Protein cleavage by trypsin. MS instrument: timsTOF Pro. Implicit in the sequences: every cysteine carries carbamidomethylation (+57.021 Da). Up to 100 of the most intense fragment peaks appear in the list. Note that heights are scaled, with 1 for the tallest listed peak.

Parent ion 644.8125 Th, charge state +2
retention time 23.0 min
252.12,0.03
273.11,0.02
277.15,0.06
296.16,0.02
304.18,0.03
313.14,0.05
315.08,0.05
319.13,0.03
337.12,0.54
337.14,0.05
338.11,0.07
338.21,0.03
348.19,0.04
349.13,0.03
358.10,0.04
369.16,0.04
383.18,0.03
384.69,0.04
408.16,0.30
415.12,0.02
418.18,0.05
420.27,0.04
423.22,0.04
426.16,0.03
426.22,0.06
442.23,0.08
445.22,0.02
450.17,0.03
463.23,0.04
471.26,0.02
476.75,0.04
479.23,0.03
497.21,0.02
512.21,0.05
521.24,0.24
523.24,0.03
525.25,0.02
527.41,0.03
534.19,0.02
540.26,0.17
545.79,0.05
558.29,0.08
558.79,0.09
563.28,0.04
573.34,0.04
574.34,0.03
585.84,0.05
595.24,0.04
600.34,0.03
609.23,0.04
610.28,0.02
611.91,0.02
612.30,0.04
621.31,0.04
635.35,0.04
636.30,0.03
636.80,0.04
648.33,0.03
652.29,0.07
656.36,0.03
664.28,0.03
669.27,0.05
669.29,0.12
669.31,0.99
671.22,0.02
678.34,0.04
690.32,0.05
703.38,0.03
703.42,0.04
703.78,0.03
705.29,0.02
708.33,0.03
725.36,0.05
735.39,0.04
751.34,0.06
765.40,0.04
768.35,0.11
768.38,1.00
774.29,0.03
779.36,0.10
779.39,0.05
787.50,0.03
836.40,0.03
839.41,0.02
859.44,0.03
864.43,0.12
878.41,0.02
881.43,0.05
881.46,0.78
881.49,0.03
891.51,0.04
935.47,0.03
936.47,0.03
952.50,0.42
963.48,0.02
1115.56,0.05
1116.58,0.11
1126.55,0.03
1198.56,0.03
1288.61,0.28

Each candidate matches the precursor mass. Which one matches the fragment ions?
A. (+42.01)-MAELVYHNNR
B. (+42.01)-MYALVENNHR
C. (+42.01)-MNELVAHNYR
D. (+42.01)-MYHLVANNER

(B)
b and y ions with a match: 3 for A, 13 for B, 2 for C and 5 for D.

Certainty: very high, 99%
Peak identities: 768.38 (y6); 669.31 (y5); 881.46 (y7); 337.12 (b2); 952.50 (y8); 408.16 (b3); 1288.61 (p); 521.24 (b4); 540.26 (y4); 864.43 (y7-NH3); 558.79 (y9^2+ M+1); 558.29 (y9^2+); 652.29 (y5-NH3); 426.22 (y3); 751.34 (y6-NH3); 1115.56 (y9); 384.69 (y6^2+); 636.80 (p-NH3^2+ M+1); 348.19 (YAL internal); 476.75 (y8^2+); 636.30 (p-NH3^2+); 523.24 (y4-NH3); 935.47 (y8-NH3)